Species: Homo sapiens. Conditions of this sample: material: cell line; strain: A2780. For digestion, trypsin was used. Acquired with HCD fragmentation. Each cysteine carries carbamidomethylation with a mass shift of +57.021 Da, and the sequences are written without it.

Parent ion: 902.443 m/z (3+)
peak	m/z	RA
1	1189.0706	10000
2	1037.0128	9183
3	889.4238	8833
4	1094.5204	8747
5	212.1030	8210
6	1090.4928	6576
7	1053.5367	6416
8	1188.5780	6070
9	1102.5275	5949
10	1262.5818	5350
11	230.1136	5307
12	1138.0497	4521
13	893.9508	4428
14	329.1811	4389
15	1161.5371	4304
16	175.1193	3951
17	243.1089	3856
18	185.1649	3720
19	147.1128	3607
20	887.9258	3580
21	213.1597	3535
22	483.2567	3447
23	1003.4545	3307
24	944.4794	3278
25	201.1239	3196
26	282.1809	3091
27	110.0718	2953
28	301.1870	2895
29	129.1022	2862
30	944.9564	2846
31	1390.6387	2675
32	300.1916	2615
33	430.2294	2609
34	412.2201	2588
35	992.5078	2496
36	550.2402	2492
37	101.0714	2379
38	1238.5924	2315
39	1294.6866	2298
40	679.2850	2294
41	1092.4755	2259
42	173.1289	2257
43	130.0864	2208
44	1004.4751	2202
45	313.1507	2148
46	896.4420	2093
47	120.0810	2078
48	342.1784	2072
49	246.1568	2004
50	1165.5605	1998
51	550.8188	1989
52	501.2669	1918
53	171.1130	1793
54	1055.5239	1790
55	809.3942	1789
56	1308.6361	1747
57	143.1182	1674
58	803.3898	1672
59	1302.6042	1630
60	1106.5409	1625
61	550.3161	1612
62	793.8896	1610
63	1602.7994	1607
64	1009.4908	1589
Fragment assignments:
ion	m/z
y1 +R	175.1193
y2 +A	246.1568
y7	809.3942
y10 +PTS	1094.5204
y11 +A	1165.5605
y12 +H	1302.6042
y17 2+	887.9258
y18 2+ +L	944.4794
y20 2+ +GQ	1037.0128
y21 2+ +M	1102.5275
y22 2+ +A	1138.0497
y23 2+ +T	1188.5780
b3 +ASA	230.1136
b4 +V	329.1811
b5 +T	430.2294
b6 +A	501.2669
y26-NH3 2+	1308.6361
b3-H2O	212.1030
b5-H2O	412.2201
b6-H2O	483.2567
a4	301.1870
prec-NH3 3+	896.4420
AV-CO internal	143.1182
AV internal	171.1130
VT-CO internal	173.1289
VT internal	201.1239
imm. Q	101.0714
imm. H	110.0718
y23 2+ isotope	1189.0706
Match: ASAVTAMGQLSSQGLHAPTSPEHAEAR via the M+1 peak
Assignment confidence: probable
Share of listed intensity explained: 51%
Backbone bonds with an ion: 13 of 26
Protein: Integrator complex assembly factor BRAT1 (BRAT1, Q6PJG6)
Position in protein: 563-589
Species: Homo sapiens
Measured neutral mass: 2704.307 Da (M+1 peak)